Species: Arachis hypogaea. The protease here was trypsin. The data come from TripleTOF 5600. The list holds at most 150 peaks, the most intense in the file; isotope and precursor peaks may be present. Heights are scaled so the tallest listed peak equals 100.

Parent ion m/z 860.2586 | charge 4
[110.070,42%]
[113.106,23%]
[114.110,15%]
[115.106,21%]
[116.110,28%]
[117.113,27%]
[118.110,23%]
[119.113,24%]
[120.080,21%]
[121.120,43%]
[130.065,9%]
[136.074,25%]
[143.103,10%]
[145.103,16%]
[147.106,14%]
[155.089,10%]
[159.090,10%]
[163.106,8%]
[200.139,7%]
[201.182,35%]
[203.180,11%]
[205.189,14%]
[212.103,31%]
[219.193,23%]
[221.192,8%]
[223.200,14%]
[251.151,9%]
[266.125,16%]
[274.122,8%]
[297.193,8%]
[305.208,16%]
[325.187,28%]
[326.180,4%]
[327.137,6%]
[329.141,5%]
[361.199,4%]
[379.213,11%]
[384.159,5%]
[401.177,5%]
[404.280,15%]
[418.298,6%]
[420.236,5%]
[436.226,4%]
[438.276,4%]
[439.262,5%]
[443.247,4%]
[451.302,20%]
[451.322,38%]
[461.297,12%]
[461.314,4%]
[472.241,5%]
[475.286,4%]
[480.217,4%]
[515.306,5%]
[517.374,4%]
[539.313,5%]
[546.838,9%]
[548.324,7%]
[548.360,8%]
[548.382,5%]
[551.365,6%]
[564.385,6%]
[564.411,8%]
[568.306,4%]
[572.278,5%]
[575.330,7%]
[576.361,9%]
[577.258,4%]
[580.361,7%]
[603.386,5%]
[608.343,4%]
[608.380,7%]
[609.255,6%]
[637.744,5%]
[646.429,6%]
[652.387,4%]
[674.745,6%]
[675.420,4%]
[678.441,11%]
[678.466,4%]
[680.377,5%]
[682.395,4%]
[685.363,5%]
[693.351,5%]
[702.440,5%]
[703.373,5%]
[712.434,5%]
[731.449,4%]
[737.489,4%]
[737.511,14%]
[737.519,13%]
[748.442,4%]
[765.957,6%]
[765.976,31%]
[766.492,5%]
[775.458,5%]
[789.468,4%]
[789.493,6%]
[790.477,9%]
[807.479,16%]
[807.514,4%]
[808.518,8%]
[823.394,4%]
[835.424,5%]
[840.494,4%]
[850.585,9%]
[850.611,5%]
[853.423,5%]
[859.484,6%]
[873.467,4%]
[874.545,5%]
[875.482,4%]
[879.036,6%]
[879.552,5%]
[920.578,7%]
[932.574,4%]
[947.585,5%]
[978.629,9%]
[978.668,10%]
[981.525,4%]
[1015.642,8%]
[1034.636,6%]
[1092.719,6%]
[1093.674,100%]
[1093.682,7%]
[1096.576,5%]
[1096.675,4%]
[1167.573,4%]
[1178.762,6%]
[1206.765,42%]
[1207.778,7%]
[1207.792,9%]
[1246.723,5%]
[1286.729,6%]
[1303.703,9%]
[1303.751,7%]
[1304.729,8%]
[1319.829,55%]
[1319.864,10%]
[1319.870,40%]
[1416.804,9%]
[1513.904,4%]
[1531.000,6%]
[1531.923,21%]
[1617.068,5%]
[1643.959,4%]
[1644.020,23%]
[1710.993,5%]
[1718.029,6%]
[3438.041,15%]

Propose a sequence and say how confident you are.
(+304.21)-K(+304.21)LQDILPNIIHQLGPDNLENLK(+304.21)
Estimated probability: 99%
Alternative assignments: nothing close

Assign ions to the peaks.
mz,ion
110.070,immonium H
113.106,reporter
114.110,reporter
115.106,reporter
116.110,reporter
117.113,reporter
118.110,reporter
119.113,reporter
121.120,reporter
325.187,internal LPN
436.226,internal HQLG
451.322,y1+
564.411,y2+
575.330,y7++
674.745,b12+++
678.441,y3+
712.434,b13+++
731.449,b14+++
737.511,b1+
765.976,b8++
789.493,y4-H2O+
790.477,y4-NH3+
807.479,y4+
850.585,b2+
920.578,y5+
947.585,b11++
978.668,b3+
1093.682,b4+
1096.675,b14++
1206.765,b5+
1207.778,b5+ isotope
1303.703,y9+
1319.864,b6+
1416.804,y10+
1513.904,b8-NH3+
1644.020,b9+
3438.041,precursor+

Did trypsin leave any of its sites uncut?
It contains 1, located after K1.

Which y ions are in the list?
y1, y2, y3, y4, y5, y7, y9 and y10.

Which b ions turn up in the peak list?
b1, b2, b3, b4, b5, b6, b8, b9, b11, b12, b13 and b14.

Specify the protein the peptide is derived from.
Nascent polypeptide-associated complex subunit beta (Ahy_A03g016874, A0A445E4V3), residues 92 to 113; it is shared, with other genes numbering 1.